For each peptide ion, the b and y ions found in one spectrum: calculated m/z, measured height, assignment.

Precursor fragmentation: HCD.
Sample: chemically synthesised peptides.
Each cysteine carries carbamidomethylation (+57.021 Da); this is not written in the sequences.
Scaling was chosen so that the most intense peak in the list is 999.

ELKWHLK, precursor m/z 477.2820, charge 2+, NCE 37
824.514   44 y6
807.451   105 b6
711.430   501 y5
694.367   135 b5
583.335   979 y4
557.308   86 b4
412.761   70 y6^2
404.229   121 b6^2
397.256   785 y3
356.219   183 y5^2
260.197   599 y2
243.134   43 b2
147.113   999 y1

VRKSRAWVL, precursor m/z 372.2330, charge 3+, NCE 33
884.521   72 b7
698.442   24 b6
492.299   175 b8^2
471.304   16 b4
442.764   999 b7^2
349.725   385 b6^2
314.206   241 b5^2
256.177   37 b2
231.170   21 y2
132.102   638 y1

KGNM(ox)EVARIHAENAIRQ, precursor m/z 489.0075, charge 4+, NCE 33
801.421   124 y7
769.381   29 b14^2
753.910   132 y13^2
733.862   105 b13^2
730.384   268 y6
689.389   158 y12^2
676.841   97 b12^2
639.855   270 y11^2
612.319   284 b11^2
608.976   347 y16^3
602.985   73 b16^3
601.342   999 y5
589.969   57 y15^3
576.801   704 b10^2
576.245   66 b5
551.955   76 y14^3
526.286   30 y9^2
513.256   99 b14^3
508.271   236 b9^2
489.577   204 b13^3
487.299   534 y4
469.744   103 y8^2
459.928   78 y12^3
451.729   170 b8^2
451.563   299 b12^3
447.202   33 b4
416.262   516 y3
408.549   107 b11^3
401.214   35 y7^2
384.870   311 b10^3
365.696   13 y6^2
303.178   283 y2
301.174   34 y5^2
300.167   40 b3
288.626   30 b5^2
244.153   33 y4^2
224.105   13 b4^2
208.634   18 y3^2
186.124   53 b2
147.076   195 y1

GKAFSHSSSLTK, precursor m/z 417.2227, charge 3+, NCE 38
846.432   305 y8
759.400   217 y7
622.341   488 y6
535.309   149 y5
532.772   133 y10^2
497.254   118 y9^2
448.277   135 y4
423.719   216 y8^2
380.203   252 y7^2
361.245   97 y3
314.664   110 b6^2
257.161   103 b3
248.160   640 y2
186.124   415 b2
147.113   999 y1

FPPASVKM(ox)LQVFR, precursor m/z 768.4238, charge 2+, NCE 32
1291.719   719 y11
1194.666   92 y10
1123.629   86 y9
1036.597   69 y8
937.529   80 y7
694.890   999 y12^2
646.363   250 y11^2
599.319   62 b6
245.128   322 b2
175.119   163 y1

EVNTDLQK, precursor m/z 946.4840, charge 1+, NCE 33
800.378   336 b7
718.373   649 y6
672.320   366 b6
604.330   486 y5
559.236   999 b5
503.282   578 y4
444.209   403 b4
388.255   849 y3
343.161   274 b3
275.171   619 y2
229.118   405 b2
147.113   258 y1

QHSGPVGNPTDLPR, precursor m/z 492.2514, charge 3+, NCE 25
777.364   270 b8
698.383   717 y6
663.321   250 b7
606.299   153 b6
601.330   232 y5
500.283   296 y4
410.178   35 b4
406.717   69 y7^2
389.186   83 b8^2
385.256   910 y3
349.695   999 y6^2
272.172   62 y2
266.125   36 b2
193.132   104 y3^2
175.119   94 y1

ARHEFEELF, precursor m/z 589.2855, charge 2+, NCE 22
1012.485   125 b8
950.425   12 y7
899.401   324 b7
813.367   2 y6
770.358   69 b6
684.324   8 y5
641.315   50 b5
553.767   1 y8^2
537.255   11 y4
506.746   999 b8^2
494.247   47 b4
450.204   753 b7^2
408.213   19 y3
385.683   42 b6^2
365.204   17 b3
321.161   6 b5^2
279.170   139 y2
228.146   18 b2
166.086   130 y1

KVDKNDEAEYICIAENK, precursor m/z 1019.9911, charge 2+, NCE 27
1778.827   262 b15
1696.785   163 y14
1649.784   244 b14
1578.747   351 b13
1568.690   289 y13
1465.663   160 b12
1454.647   135 y12
1339.620   418 y11
1305.632   662 b11
1210.577   367 y10
1192.548   290 b10
1139.540   234 y9
1029.485   530 b9
1010.498   500 y8
955.944   356 y16^2
946.938   234 b16^2
906.409   490 y15^2
900.442   230 b8
889.917   130 b15^2
848.896   243 y14^2
847.434   357 y7
829.405   357 b7
825.396   162 b14^2
789.877   170 b13^2
734.350   959 y6
733.335   160 b12^2
700.362   533 b6
653.320   57 b11^2
585.336   104 b5
574.320   256 y5
471.293   461 b4
461.235   980 y4
390.198   424 y3
343.198   478 b3
261.156   999 y2
147.113   89 y1